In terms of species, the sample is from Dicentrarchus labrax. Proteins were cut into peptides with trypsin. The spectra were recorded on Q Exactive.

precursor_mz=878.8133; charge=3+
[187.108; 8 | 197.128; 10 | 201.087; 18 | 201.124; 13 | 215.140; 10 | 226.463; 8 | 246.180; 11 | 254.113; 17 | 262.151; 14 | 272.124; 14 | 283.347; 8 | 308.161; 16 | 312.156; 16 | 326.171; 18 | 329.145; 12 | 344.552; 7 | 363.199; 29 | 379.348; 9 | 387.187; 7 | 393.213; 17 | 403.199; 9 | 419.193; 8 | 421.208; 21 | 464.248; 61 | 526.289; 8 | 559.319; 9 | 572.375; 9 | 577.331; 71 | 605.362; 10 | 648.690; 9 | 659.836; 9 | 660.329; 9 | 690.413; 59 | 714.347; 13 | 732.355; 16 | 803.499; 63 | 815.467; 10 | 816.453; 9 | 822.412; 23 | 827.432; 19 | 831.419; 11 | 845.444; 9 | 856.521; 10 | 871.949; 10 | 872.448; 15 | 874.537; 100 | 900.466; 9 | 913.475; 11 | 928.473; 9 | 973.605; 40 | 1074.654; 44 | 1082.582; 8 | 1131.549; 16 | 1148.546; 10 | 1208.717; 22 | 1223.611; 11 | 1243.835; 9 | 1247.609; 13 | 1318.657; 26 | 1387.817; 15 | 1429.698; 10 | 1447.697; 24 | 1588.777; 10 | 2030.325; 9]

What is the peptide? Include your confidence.
VGYTPDVLTDSVAELTVALLLTTSR 0.99

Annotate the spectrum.
int(SV) (187.108) | int(LT-H2O) (197.128) | int(AE) (201.087) | int(TV) (201.124) | int(LT) (215.140) | y2 (262.151) | int(PDV) (312.156) | y3 (363.199) | int(SVAE) (387.187) | a4 (393.213) | b4-H2O (403.199) | int(GYTP) (419.193) | b4 (421.208) | y4 (464.248) | int(PDVLT) (526.289) | y5-H2O (559.319) | y5 (577.331) | y6 (690.413) | b7-H2O (714.347) | b7 (732.355) | y7 (803.499) | b8-H2O (827.432) | b8 (845.444) | y8-H2O (856.521) | y8 (874.537) | b9-H2O (928.473) | y9 (973.605) | y10 (1074.654) | b11 (1148.546) | b12 (1247.609) | b13 (1318.657) | y13 (1387.817) | b14 (1447.697)

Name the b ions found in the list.
b4, b7, b8, b11, b12, b13 and b14.

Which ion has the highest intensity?
The ion observed at m/z 874.537 is y8. It represents the last 8 residues (ALLLTTSR), charge 1+.

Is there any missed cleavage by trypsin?
Zero missed sites.

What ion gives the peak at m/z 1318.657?
m/z: 1318.657 | Ion: b13 | Description: the first 13 residues (VGYTPDVLTDSVA), charge 1+